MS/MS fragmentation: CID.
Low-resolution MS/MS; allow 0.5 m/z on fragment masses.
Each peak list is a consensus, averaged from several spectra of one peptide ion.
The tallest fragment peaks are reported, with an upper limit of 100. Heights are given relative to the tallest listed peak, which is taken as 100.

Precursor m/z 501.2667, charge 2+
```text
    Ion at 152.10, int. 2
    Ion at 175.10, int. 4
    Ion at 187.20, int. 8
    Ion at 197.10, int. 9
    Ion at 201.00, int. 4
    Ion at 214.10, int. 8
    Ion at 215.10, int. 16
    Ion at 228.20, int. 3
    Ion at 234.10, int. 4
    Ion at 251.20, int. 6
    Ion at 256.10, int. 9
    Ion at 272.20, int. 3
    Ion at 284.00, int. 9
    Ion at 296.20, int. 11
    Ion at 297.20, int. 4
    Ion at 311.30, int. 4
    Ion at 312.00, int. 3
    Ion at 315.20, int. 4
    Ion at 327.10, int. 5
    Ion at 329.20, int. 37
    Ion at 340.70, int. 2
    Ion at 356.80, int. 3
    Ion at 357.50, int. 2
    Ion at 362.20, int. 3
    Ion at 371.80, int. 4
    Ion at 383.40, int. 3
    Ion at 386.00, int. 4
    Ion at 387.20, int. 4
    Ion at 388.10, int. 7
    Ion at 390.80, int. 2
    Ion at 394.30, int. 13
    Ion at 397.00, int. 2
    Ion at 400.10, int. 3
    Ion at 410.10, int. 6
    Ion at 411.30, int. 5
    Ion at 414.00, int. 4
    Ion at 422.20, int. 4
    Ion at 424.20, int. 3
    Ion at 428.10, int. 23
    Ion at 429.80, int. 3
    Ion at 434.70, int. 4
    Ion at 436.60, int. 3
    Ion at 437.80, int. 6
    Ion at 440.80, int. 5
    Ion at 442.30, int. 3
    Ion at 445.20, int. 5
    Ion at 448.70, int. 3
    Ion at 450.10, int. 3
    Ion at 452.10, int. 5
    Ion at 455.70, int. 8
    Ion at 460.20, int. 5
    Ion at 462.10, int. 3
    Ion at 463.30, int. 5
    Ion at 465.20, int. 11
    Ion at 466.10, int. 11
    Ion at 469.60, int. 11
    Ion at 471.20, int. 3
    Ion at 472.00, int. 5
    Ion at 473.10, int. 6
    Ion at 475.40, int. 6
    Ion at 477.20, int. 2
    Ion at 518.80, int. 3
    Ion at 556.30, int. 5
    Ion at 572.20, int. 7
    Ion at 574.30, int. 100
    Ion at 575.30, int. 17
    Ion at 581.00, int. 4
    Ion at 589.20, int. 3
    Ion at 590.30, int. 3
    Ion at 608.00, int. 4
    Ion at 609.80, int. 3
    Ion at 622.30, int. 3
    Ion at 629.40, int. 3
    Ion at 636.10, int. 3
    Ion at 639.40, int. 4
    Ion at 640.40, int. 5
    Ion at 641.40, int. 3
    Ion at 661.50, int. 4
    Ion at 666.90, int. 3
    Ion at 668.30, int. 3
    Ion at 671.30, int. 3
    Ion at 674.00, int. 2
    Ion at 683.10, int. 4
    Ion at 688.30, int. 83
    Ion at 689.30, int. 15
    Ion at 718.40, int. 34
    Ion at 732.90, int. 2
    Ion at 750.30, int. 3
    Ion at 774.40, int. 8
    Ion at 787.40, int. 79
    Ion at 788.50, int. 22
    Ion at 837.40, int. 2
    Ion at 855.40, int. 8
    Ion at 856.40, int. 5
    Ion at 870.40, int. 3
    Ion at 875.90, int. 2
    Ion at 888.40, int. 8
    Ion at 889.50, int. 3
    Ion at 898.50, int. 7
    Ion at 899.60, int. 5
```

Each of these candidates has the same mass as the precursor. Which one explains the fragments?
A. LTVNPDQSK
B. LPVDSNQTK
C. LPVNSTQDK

LTVNPDQSK, labeled A.

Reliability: very strong, 99%
Fragment ions:
  187.20 a2+
  197.10 b2-H2O+
  215.10 b2+
  234.10 y2+
  296.20 b3-H2O+
  362.20 y3+
  394.30 y7++
  428.10 b4+
  460.20 y4-NH3+
  477.20 y4+
  574.30 y5+
  575.30 y5+ isotope
  622.30 b6-H2O+
  640.40 b6+
  671.30 y6-NH3+
  688.30 y6+
  689.30 y6+ isotope
  787.40 y7+
  788.50 y7+ isotope
  837.40 b8-H2O+
  855.40 b8+
  856.40 b8+ isotope
  870.40 y8-H2O+
  888.40 y8+
  889.50 y8+ isotope